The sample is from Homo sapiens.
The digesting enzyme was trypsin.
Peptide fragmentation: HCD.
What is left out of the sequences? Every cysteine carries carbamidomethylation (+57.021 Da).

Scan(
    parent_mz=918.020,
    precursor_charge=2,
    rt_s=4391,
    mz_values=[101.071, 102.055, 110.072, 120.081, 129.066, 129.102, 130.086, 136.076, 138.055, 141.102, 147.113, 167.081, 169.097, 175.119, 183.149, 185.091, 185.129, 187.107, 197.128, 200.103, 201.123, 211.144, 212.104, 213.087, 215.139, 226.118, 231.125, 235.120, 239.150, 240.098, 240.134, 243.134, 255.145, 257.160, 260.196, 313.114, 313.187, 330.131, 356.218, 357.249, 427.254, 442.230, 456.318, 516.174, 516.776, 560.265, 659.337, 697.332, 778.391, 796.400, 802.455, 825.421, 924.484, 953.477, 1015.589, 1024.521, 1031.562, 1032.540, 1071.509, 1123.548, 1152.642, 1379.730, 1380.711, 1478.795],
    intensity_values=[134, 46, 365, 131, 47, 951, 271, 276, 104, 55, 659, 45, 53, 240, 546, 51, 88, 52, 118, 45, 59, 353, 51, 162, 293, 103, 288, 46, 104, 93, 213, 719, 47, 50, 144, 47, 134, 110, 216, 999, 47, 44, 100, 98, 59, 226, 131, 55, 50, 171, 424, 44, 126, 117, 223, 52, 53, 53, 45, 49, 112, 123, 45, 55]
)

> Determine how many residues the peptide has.
Length: 16 residues.

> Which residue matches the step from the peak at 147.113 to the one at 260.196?
The interval measures 113.083 and matches leucine or isoleucine (L/I), residue mass 113.084.

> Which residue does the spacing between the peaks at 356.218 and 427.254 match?
The step is 71.036; alanine (A) has residue mass 71.037 and matches it.

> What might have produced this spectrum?
IEIAQKHPDIYAVPIK (confidence 90%)

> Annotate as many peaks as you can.
101.07: Imm-Q | 102.06: Imm-E | 110.07: Imm-H | 129.10: y1-H2O | 130.09: y1-NH3 | 136.08: Imm-Y | 147.11: y1 | 183.15: internal PI-CO | 185.09: internal PD-CO | 185.13: internal IA | 197.13: internal VP | 200.10: internal AQ | 211.14: internal PI | 213.09: internal PD | 215.14: a2 | 235.12: internal HP | 243.13: b2 | 257.16: internal QK | 260.20: y2 | 313.19: internal IAQ | 356.22: b3 | 357.25: y3 | 427.25: b4 | 442.23: internal EIAQ | 456.32: y4 | 516.78: b9++ | 659.34: internal PDIYAV | 802.46: b7-H2O | 1015.59: y9 | 1032.54: b9 | 1152.64: y10 | 1379.73: b12 | 1478.80: b13